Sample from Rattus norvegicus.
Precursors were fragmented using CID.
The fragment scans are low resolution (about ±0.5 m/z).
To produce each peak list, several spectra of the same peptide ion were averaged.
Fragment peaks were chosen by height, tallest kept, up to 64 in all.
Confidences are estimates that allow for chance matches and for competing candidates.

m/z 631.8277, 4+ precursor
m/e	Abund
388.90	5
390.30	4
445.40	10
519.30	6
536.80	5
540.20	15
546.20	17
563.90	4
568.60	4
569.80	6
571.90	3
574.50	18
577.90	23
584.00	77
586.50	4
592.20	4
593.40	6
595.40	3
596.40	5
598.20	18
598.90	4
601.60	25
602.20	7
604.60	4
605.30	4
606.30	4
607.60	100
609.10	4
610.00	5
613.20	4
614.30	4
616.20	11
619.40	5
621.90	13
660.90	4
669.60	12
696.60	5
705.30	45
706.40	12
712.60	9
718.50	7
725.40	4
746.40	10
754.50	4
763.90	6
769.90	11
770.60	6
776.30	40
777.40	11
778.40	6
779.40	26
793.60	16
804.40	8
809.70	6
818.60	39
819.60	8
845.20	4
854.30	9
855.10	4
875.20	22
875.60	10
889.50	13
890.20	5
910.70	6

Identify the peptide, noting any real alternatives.
1) DRVLEELHKAEDSLLAADETAAK (99%)

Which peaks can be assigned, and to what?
[(390.30, "y4"), (445.40, "y9 2+"), (519.30, "y5"), (546.20, "b14 3+"), (584.00, "b15 3+"), (607.60, "b16 3+"), (613.20, "b5"), (616.20, "y6-H2O"), (669.60, "b18 3+"), (705.30, "y7"), (706.40, "y7 isotope"), (769.90, "b21 3+"), (776.30, "y8"), (777.40, "y8 isotope"), (793.60, "b22 3+"), (818.60, "b14 2+"), (875.20, "b15 2+"), (889.50, "y9")]

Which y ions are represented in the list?
y4, y5, y7, y8 and y9.

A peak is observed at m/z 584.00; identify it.
The signal at m/z 584.00 is annotated b15 3+: the first 15 residues (DRVLEELHKAEDSLL), charge 3+.

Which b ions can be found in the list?
b5, b14, b15, b16, b18, b21 and b22.